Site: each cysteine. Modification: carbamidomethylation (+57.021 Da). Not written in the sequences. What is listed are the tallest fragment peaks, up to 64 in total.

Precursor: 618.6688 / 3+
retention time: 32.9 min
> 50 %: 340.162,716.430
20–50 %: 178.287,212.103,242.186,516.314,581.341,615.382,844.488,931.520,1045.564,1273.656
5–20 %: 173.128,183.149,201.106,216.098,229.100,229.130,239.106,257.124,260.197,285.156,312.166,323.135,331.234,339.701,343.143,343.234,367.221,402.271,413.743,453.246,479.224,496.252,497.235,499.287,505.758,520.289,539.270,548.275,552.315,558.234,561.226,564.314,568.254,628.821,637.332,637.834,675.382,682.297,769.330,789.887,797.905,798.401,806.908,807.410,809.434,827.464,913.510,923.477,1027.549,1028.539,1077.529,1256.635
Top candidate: IKPNQPMNSQTVNAALK, 0.99
Modified residues: none
Calculated mass: 1852.9829 Da
Matched intensity: 77%
From protein: Prophage integrase IntA (intA, P32053)
Organism: Escherichia coli
Precursor neutral mass: 1852.985 Da
Residues the ladder does not order: I1-K2, P3-Q5, L16-K17
Assignments:
201.106 int. PM-CO
212.103 int. PN
216.098 int. SQ
229.100 int. PM
242.186 b2
257.124 int. NAA
260.197 y2
285.156 int. VNA
331.234 y3
339.701 b6++
340.162 int. PNQ
343.143 int. PMN
402.271 y4
413.743 y8-H2O++
499.287 y5-NH3
505.758 b9++
516.314 y5
558.234 int. PMNSQ
564.314 b5-NH3
568.254 int. PNQPM
581.341 b5
615.382 y6
628.821 y12-NH3++
637.332 y12++
637.834 y12++ 13C
682.297 int. PNQPMN
716.430 y7
797.905 b15++
798.401 y15-NH3++
806.908 y15++
807.410 y15++ 13C
809.434 b7
827.464 y8-NH3
844.488 y8
913.510 y9-H2O
923.477 b8
931.520 y9
1027.549 y10-H2O
1028.539 y10-NH3
1045.564 y10
1256.635 y12-NH3
1273.656 y12

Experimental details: This one is from Escherichia coli. Conditions of this sample: run type: fraction series; strain: K12; material: affinity pull-down eluate from cell lysate; genotype: SPA-tagged nusG; treatment: anti-FLAG pull-down, bait NusG; extract: sulfo-SDA crosslinked tryptic peptides, peptide size exclusion fraction; fraction: SEC fraction 10. The proteins had been digested by trypsin. The mass spectrometer was Orbitrap Fusion Lumos.